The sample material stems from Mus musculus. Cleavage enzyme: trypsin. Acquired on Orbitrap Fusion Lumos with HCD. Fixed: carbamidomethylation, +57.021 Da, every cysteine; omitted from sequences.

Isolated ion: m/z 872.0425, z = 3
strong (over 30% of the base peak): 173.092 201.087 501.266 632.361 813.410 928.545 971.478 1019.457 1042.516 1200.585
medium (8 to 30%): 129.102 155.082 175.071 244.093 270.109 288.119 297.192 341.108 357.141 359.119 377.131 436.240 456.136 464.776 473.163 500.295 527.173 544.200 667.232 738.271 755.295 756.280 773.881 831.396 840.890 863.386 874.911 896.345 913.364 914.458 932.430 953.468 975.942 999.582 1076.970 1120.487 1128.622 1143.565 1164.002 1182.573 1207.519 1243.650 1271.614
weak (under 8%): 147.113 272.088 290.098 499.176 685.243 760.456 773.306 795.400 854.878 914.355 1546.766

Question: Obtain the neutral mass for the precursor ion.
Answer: That works out to 2613.106 Da: (m/z − 1.00728) × 3.

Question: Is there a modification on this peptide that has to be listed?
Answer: None to report.

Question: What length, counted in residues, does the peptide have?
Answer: Peptide length = 26 residues.

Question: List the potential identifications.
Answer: {"AESSSDSSDSDSSEDEAPAKPVSTTK": "99%"}

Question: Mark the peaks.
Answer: y1-H2O (129.10); y1 (147.11); a2 (173.09); int. SS (175.07); b2 (201.09); b3-H2O (270.11); int. SSD-H2O (272.09); b3 (288.12); int. SSD (290.10); int. PAK (297.19); b4-H2O (357.14); int. SSSD (377.13); y4 (436.24); y9²⁺ (464.78); y10²⁺ (500.30); y6 (632.36); y7 (760.46); y15²⁺ (773.88); y16²⁺ (831.40); y17²⁺ (874.91); y9 (928.55); y18²⁺ (932.43); y19²⁺ (975.94); y10 (999.58); y20²⁺ (1019.46); y21²⁺ (1076.97); y22²⁺ (1120.49); y11 (1128.62); y23²⁺ (1164.00); y24²⁺ (1207.52); y12 (1243.65); y15 (1546.77)
Likely interfering peptide: ADGDNAGTAGTPGGTPAADK (2+, m/z 872.39): b3 (244.09); b4 (359.12); b5 (473.16); y5 (501.27); b6 (544.20); b9 (773.31); y9 (813.41); y10 (914.46); y11 (971.48); y12 (1042.52); y13 (1143.57); y14 (1200.59); y15 (1271.61)